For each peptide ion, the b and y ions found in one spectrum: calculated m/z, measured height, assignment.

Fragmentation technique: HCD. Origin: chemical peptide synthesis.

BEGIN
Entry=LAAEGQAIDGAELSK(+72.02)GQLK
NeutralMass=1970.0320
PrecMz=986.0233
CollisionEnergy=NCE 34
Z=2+
m/z  Relative [%]  label
147.1128  28  y1
185.1284  51  b2
256.1656  31  b3
260.1969  10  y2
385.2082  13  b4
388.2554  8  y3
442.2296  12  b5
445.2769  50  y4
570.2882  21  b6
641.3253  25  b7
645.3930  25  y5
732.4250  69  y6
845.5091  28  y7
974.5517  27  y8
1045.5887  10  y9
1102.6102  56  y10
1217.6372  100  y11
1330.7213  50  y12
1401.7584  54  y13
1586.8384  16  y15
END

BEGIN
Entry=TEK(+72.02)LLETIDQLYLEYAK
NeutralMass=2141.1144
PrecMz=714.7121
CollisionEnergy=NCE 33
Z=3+
m/z  Relative [%]  label
147.1128  100  y1
218.1499  13  y2
231.0975  19  b2
381.2133  40  y3
431.2137  41  b3
510.2558  28  y4
544.2977  35  b4
623.3399  19  y5
786.4033  62  y6
899.4873  24  y7
1142.5729  19  y9
END

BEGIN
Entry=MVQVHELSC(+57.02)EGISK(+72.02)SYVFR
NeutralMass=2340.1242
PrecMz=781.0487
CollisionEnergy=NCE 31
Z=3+
m/z  Relative [%]  label
175.1190  33  y1
231.1162  14  b2
322.1874  24  y2
359.1747  10  b3
421.2558  13  y3
436.2372  3  y6^2
458.2432  12  b4
479.7533  9  y7^2
536.2953  1  y8^2
542.7493  2  b9^2
584.3191  19  y4
595.3021  7  b5
629.3273  2  y10^2
635.7814  1  b11^2
671.3511  62  y5
724.3447  15  b6
752.8586  15  y12^2
837.4287  16  b7
871.4672  38  y6
924.4608  12  b8
942.4515  1  y15^2
958.4993  100  y7
991.9857  2  y16^2
1056.0149  1  y17^2
1071.5834  6  y8
1128.6047  23  y9
1213.5341  2  b10
1257.6473  4  y10
1270.5554  5  b11
1417.6780  1  y11
END

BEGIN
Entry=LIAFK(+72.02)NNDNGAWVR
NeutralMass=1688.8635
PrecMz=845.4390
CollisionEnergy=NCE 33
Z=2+
m/z  Relative [%]  label
175.1190  25  y1
227.1754  55  b2
274.1874  10  y2
298.2125  33  b3
445.2809  3  b4
460.2667  18  y3
531.3038  6  y4
588.3253  12  y5
623.3022  4  y10^2
696.8364  2  y11^2
702.3682  37  y6
817.3951  19  y7
931.4380  37  y8
1045.4810  100  y9
1245.5970  59  y10
1392.6655  37  y11
1463.7026  48  y12
END

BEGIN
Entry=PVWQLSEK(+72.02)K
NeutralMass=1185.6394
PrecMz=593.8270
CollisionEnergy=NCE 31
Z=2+
m/z  Relative [%]  label
147.1128  36  y1
197.1284  95  b2
347.2289  51  y2
383.2078  11  b3
476.2715  8  y3
495.7664  3  y7^2
511.2664  22  b4
520.7742  1  b8^2
545.3006  5  y8^2
563.3035  41  y4
624.3504  7  b5
676.3876  57  y5
804.4462  36  y6
840.4250  2  b7
990.5255  100  y7
1040.5411  1  b8
1089.5939  17  y8
END

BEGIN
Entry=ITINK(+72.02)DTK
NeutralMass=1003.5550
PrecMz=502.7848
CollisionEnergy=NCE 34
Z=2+
m/z  Relative [%]  label
147.1128  15  y1
215.1390  41  b2
248.1605  33  y2
363.1874  16  y3
395.7189  3  y6^2
563.3035  26  y4
677.3464  70  y5
790.4305  83  y6
858.4567  6  b7
891.4782  100  y7
END

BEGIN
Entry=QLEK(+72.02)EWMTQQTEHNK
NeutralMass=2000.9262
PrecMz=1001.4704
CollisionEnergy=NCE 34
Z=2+
m/z  Relative [%]  label
371.1925  58  b3
398.2146  68  y3
1116.5103  100  y9
1302.5896  87  y10
END

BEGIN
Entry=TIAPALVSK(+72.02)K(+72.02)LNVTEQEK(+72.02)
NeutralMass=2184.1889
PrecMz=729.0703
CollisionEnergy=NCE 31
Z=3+
m/z  Relative [%]  label
110.0706  12  y1^2
215.1390  100  b2
286.1761  36  b3
348.1765  23  y2
383.2289  5  b4
403.2005  4  y6^2
454.2660  10  b5
476.2351  13  y3
567.3501  8  b6
605.2777  26  y4
616.8221  1  y9^2
633.8870  1  b11^2
666.4185  14  b7
706.3254  62  y5
716.8801  4  y10^2
740.4427  3  b13^2
753.4505  1  b8
760.3961  8  y11^2
805.3938  38  y6
855.4879  1  b15^2
866.4724  8  y13^2
901.9909  1  y14^2
919.4367  55  y7
950.5173  9  y15^2
953.5666  2  b9
986.0359  7  y16^2
1032.5208  44  y8
1042.5779  3  y17^2
1153.6827  3  b10
1232.6368  27  y9
1266.7667  2  b11
1432.7529  7  y10
1519.7850  12  y11
1618.8534  5  y12
END

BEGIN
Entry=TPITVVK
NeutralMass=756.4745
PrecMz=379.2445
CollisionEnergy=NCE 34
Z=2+
m/z  Relative [%]  label
147.1128  99  y1
199.1077  27  b2
246.1812  91  y2
312.1918  57  b3
328.7207  62  y6^2
345.2496  24  y3
413.2395  8  b4
446.2973  100  y4
559.3813  71  y5
656.4341  22  y6
END

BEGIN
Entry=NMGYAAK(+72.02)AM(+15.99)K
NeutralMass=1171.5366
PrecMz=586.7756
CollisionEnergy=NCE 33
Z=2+
m/z  Relative [%]  label
147.1128  16  y1
246.0907  87  b2
294.1482  22  y2
303.1122  41  b3
354.1915  3  y6^2
365.1853  35  y3
435.7231  2  y7^2
466.1755  4  b4
529.7541  2  y9^2
565.3014  25  y4
636.3385  40  y5
707.3756  61  y6
870.4390  27  y7
879.4029  2  b8
927.4604  100  y8
1058.5009  2  y9
END

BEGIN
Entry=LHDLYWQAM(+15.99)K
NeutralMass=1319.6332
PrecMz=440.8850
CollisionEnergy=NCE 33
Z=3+
m/z  Relative [%]  label
147.1128  26  y1
251.1503  57  b2
294.1482  24  y2
365.1853  36  y3
366.1772  100  b3
479.2613  44  b4
493.2439  14  y4
642.3246  27  b5
679.3232  7  y5
END

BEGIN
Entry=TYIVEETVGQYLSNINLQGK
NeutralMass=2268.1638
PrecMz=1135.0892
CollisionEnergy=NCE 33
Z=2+
m/z  Relative [%]  label
147.1128  14  y1
204.1343  31  y2
265.1183  100  b2
332.1928  30  y3
378.2024  67  b3
445.2769  26  y4
477.2708  19  b4
559.3198  55  y5
606.3134  17  b5
672.4039  18  y6
735.3560  9  b6
786.4468  16  y7
873.4789  65  y8
986.5629  22  y9
1149.6262  28  y10
1334.7063  68  y12
1433.7747  15  y13
1534.8224  11  y14
1663.8650  7  y15
END